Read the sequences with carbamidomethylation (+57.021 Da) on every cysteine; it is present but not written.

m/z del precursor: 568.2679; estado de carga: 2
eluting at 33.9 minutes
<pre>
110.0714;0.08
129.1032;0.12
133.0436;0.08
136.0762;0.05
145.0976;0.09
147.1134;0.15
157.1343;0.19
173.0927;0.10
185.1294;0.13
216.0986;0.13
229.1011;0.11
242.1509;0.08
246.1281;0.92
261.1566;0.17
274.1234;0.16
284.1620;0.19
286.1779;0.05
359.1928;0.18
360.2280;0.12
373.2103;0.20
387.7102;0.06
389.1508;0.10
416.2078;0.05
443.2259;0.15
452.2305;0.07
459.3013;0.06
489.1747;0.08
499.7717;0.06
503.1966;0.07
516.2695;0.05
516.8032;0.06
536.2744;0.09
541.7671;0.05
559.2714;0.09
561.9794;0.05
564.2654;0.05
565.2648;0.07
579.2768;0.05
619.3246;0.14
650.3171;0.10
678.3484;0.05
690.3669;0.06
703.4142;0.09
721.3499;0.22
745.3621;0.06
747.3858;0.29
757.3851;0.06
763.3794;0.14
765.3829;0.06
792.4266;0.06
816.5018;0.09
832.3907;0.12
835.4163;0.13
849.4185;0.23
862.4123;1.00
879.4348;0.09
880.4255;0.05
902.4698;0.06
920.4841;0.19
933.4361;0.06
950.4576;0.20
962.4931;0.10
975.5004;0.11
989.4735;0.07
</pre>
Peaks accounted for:
y1+ 147.1134
y2+ 261.1566
y3+ 360.2280
y4+ 459.3013
y5+ 619.3246
y6+ 690.3669
y7+ 747.3858
y8+ 862.4123
y9+ 975.5004
b2+ 274.1234
b3+ 389.1508
y1-H2O+ 129.1032
a1+ 133.0436
a2+ 246.1281
Candidate sequences:
1) CLDGACVVNK, probability 99%
Elemental formula: C45H78N14O16S2 | Theoretical neutral mass: 1134.5162 Da | Explained intensity: 41% | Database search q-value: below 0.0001 | Order not fixed by the main ion series: none

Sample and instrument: Enzyme: trypsin. Note that the data were acquired on Orbitrap Fusion Lumos with HCD fragmentation.